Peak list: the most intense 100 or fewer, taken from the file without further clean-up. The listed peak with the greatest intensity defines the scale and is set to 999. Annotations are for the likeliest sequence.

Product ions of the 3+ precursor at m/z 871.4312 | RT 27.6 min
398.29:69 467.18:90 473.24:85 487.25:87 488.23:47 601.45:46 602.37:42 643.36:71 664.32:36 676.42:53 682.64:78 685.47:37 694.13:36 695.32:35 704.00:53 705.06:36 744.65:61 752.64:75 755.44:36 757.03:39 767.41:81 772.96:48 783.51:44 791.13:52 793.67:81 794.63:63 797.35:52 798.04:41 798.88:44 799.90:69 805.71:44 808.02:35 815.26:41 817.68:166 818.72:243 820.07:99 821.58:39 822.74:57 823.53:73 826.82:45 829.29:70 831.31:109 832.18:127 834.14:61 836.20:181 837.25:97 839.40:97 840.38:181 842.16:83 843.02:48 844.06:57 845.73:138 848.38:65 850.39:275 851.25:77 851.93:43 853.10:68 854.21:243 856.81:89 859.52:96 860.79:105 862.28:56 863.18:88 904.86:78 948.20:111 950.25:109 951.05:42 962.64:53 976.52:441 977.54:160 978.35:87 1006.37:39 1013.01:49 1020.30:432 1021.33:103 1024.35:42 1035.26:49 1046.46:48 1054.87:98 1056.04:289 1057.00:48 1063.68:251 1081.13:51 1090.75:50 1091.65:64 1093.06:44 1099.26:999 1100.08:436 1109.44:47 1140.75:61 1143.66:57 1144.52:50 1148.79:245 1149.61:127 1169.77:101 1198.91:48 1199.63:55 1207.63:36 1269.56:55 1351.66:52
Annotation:
| m/z | ion |
|---|---|
| 487.25 | y(4) |
| 797.35 | y(15)^2 |
| 854.21 | y(16)^2 |
| 948.20 | y(18)^2 |
| 976.52 | y(19)^2 |
| 1020.30 | y(20)^2 |
| 1099.26 | y(22)^2 |
| 1148.79 | y(23)^2 |
| 950.25 | b(21)^2 |
| 1063.68 | b(23)^2 |
| 1169.77 | b(25)^2 or y(11) |
Ranking:
* SGATVSASGSTLMVHGGNNGLLNPDQK 99%
Chemical formula: C107H178N34O40S
Precursor mass error: +2.2 ppm
Share of listed intensity explained: 30%
Bond coverage: 9 of 26
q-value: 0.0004
Measured neutral mass: 2611.272 Da
Residues whose order the peaks leave open: S1-T4, S6-A7, S10-T11, M13-L21, L22-N23, P24-K27

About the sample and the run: The sample analysed here came from Eubacterium limosum. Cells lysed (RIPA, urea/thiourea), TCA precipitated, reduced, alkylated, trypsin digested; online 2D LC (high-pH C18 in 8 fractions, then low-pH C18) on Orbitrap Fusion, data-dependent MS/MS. Conditions of this sample: strain: ATCC 8486; genome: CP019962.1; material: cells; treatment: gamma-butyrobetaine as growth substrate; dose: 50 mM; medium: defined anaerobic low salt medium. Proteins were cut into peptides with trypsin. Which instrument? Orbitrap Fusion. Fragments were measured at unit resolution, so match them within 0.5 m/z.